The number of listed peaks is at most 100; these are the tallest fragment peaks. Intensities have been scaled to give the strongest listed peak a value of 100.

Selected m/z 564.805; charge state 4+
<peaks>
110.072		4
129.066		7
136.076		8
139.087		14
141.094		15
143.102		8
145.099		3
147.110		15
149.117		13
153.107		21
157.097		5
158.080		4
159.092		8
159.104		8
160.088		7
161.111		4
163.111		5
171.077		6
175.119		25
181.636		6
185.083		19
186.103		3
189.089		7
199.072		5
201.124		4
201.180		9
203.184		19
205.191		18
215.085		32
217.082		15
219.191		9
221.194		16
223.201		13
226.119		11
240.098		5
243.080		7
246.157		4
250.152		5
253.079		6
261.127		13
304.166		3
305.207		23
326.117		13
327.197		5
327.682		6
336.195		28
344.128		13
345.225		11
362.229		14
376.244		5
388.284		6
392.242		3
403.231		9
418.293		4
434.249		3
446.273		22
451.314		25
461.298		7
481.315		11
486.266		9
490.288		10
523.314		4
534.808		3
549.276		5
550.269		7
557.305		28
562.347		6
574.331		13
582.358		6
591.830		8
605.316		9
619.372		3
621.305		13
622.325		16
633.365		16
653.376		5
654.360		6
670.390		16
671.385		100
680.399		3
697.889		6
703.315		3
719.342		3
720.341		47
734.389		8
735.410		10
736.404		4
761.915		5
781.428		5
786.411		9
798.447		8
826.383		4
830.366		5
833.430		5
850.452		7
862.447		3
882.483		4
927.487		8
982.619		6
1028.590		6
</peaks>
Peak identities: 175.119 -> y(1) +R; 304.166 -> y(2) +E; 403.231 -> y(3) +V; 550.269 -> y(4) +M(ox); 621.305 -> y(5) +A; 734.389 -> y(6) +L; 862.447 -> y(7) +Q; 362.229 -> b(1) +(itraq8)-G; 490.288 -> b(2) +Q; 605.316 -> b(3) +D; 720.341 -> b(4) +D; 833.430 -> b(5) +L; 633.365 -> b(6)++ +K(itraq8); 697.889 -> b(7)++ +E; 761.915 -> b(8)++ +Q; 927.487 -> b(11)++ +LAM(ox); 486.266 -> y(4)-CH4SO; 557.305 -> y(5)-CH4SO; 670.390 -> y(6)-CH4SO; 798.447 -> y(7)-CH4SO; 703.315 -> b(4)-NH3
Candidate: (itraq8)-GQDDLK(itraq8)EQLAM(ox)VER
Match probability: 0.99
Other candidates: n/a
Modified residues: an iTRAQ 8-plex tag on the N-terminus, an iTRAQ 8-plex tag on K6 and oxidation on M11
Chemical formula: C81[13C]14H162N26[15N]2O32S
Bonds covered: 13 of 13
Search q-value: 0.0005
Neutral mass: 2255.191 Da
Order not fixed by the main ion series: none

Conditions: Species: Sus scrofa domesticus. Conditions of this sample: run type: fraction series; strain: Duroc x Landrace x Large White crossbred; material: longissimus dorsi skeletal muscle; multiplexed diets: control (1.31% lysine), lysine deficiency (0.83% lysine), lysine rescue, pooled reference; fraction: 10. Digestion: trypsin. Acquisition: HCD on Orbitrap Fusion.